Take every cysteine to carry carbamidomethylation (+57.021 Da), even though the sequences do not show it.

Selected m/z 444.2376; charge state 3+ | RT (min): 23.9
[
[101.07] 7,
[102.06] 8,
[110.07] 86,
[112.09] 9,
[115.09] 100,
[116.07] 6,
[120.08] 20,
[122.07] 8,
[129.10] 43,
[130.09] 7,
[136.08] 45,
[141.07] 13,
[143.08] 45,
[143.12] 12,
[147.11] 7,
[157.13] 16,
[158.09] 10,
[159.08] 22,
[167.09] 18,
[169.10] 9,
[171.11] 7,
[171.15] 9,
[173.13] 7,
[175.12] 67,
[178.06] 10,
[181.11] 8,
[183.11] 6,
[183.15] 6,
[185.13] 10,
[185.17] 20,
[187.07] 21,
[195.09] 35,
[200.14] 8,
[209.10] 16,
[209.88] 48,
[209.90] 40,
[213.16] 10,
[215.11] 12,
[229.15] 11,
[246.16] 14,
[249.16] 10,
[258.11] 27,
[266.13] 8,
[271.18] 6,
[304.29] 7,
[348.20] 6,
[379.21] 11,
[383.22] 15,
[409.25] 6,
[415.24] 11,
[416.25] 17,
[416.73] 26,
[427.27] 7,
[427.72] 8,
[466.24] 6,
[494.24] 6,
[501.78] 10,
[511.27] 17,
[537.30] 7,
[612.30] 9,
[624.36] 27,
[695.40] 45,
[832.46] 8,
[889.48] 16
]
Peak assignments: 175.12 (y1 +R) | 246.16 (y2 +A) | 383.22 (y3 +H) | 511.27 (y4 +Q) | 624.36 (y5 +L) | 695.40 (y6 +A) | 348.20 (y6++) | 832.46 (y7 +H) | 416.73 (y7++) | 889.48 (y8 +G) | 501.78 (y9++ +L) | 537.30 (y10++ +A) | 143.08 (b2 +AA) | 258.11 (b3 +D) | 158.09 (y1-NH3) | 466.24 (b10-NH3++) | 115.09 (a2) | 143.12 (internal LG-CO) | 157.13 (internal AL-CO) | 159.08 (internal AD-CO) | 167.09 (internal GH-CO) | 171.11 (internal LG) | 181.11 (internal HA-CO) | 185.13 (internal AL) | 187.07 (internal AD) | 195.09 (internal GH) | 209.10 (internal HA) | 266.13 (internal QH) | 379.21 (internal LQH) | 101.07 (immonium Q) | 110.07 (immonium H) | 112.09 (immonium R-NH3)
Proposed sequence: AADALGHALQHAR (confident)
Mods: none
Molecular formula: C56H91N21O17
Theoretical neutral mass: 1329.6902 Da
Precursor mass error: +0.6 ppm
Measured neutral mass: 1329.691 Da

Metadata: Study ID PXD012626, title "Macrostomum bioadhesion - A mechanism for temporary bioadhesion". Biological source: Macrostomum lignano. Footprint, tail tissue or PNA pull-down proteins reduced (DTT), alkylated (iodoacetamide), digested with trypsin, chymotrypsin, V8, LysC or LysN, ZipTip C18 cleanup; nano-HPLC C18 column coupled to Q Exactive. Sample conditions: strain: DV1. Digestion was done with trypsin. Run on Q Exactive, fragmented with HCD.